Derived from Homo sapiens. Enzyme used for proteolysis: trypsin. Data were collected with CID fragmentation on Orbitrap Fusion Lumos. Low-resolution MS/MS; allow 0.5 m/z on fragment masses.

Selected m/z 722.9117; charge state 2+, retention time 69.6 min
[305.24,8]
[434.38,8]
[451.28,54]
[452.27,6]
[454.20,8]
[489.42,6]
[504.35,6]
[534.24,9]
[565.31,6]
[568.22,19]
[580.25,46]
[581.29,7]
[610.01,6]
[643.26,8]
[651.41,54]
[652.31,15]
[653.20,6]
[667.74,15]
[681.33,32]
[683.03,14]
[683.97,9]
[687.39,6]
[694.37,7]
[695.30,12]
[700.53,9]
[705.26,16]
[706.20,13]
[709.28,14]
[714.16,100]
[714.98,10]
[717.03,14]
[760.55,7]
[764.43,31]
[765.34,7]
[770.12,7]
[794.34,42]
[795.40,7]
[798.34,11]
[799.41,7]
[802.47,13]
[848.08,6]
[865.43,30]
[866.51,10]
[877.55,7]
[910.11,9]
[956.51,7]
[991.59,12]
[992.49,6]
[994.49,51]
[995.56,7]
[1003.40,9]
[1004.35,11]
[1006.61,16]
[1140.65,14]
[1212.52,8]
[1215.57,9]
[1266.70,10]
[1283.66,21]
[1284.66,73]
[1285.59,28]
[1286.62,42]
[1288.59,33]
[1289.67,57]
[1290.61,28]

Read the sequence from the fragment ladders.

The precursor at m/z 722.9117 with charge 2+ has a neutral mass of 1443.809 Da.

Take water plus a proton (19.018) as the start and read the y series from the C-terminus:
y1 451.28: +432.26 = K(+304.21)
y2 580.25: +128.97 = E
y3 651.41: +71.16 = A
y4 764.43: +113.02 = L/I
y5 877.55: +113.12 = L/I
y6 991.59: +114.04 = N
Spacing between the final y ion and MH+: 453.23 = C(+45.99) with the terminal +304.21

Reading from the N-terminal end, the b series starts at a proton (1.007):
b1 454.20: +453.19 = C(+45.99) with the terminal +304.21
b2 568.22: +114.02 = N
b3 681.33: +113.11 = L/I
b4 794.34: +113.01 = L/I
b5 865.43: +71.09 = A
b6 994.49: +129.06 = E
Last b -> MH+ - H2O (whole peptide): 432.32 = K(+304.21)

So the match is [TMTpro]-C[Methylthio]NLLAEK[TMTpro], and its mass works out to 1443.807 Da. The masses do not tell L from I, so that choice is not read from the ladders.

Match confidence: 99%
Peak identities: 714.16: parent-H2O++, 651.41: y3, 451.28: y1, 994.49: b6, 580.25: y2, 794.34: b4, 681.33: b3, 764.43: y4, 865.43: b5, 568.22: b2, 652.31: y3 M+1, 991.59: y6, 866.51: b5 M+1, 454.20: b1, 434.38: y1-NH3, 995.56: b6 M+1, 581.29: y2 M+1, 795.40: b4 M+1, 877.55: y5, 765.34: y4 M+1, 992.49: y6 M+1, 452.27: y1 M+1